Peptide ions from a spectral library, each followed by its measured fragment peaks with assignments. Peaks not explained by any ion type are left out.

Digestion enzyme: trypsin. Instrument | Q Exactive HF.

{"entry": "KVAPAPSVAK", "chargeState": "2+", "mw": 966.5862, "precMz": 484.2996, "x": [101.108, 129.102, 130.086, 141.102, 147.113, 169.097, 210.160, 211.144, 218.150, 228.171, 266.150, 271.213, 281.197, 282.181, 284.160, 299.208, 335.200, 337.188, 355.197, 452.251, 501.303, 523.289, 572.339, 651.381, 669.392, 740.430, 839.500], "i": [80, 1000, 73, 29, 114, 57, 69, 40, 75, 58, 42, 39, 42, 28, 34, 70, 44, 27, 44, 32, 250, 69, 48, 27, 304, 309, 70], "ion": ["a1", "y1-H2O", "y1-NH3", "internal-AP-CO", "y1", "internal-AP", "b2-H2O", "b2-NH3", "y2", "b2", "internal-PAP", "a3", "b3-H2O", "b3-NH3", "internal-PSV", "b3", "y7++", "internal-APAP", "internal-APSV", "internal-PAPSV", "y5", "internal-PAPSVA", "y6", "b7", "y7", "y8", "y9"]}
How sure: 0.99